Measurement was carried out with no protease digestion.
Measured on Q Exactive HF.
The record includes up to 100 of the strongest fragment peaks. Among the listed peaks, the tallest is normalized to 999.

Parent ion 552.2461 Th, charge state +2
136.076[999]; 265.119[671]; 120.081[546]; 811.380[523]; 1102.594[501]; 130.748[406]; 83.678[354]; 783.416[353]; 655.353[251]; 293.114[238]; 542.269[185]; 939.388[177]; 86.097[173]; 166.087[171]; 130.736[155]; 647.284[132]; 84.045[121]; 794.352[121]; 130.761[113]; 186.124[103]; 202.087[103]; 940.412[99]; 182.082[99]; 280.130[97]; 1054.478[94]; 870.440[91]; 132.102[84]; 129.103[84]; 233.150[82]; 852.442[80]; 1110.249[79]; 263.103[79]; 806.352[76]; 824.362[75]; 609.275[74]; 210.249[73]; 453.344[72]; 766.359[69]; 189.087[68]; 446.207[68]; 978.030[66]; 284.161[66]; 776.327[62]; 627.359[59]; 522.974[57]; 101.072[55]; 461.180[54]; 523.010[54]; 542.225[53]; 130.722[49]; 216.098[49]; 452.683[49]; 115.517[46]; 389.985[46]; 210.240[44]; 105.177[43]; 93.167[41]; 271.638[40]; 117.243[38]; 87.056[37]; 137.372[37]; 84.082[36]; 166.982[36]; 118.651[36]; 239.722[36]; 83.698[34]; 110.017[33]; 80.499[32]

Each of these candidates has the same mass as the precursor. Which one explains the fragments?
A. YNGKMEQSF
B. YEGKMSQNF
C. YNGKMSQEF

Select B (YEGKMSQNF).

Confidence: confident
Labelled peaks: immonium E-H2O 84.045 | immonium K-NH3 84.082 | immonium N 87.056 | immonium Q 101.072 | immonium F 120.081 | immonium Y 136.076 | y1 166.087 | internal-GK 186.124 | internal-SQ 216.098 | y2-NH3 263.103 | a2 265.119 | y2 280.130 | b2 293.114 | internal-EGKM 446.207 | internal-MSQN 461.180 | b5 609.275 | y7-NH3 794.352 | b7-H2O 806.352 | y7 811.380 | b7 824.362
Probable second peptide in the scan: REQQLQSTL [z=2] - y1 132.102 | y2 233.150 | b4 542.269 | b5 655.353 | b6 783.416 | b7 870.440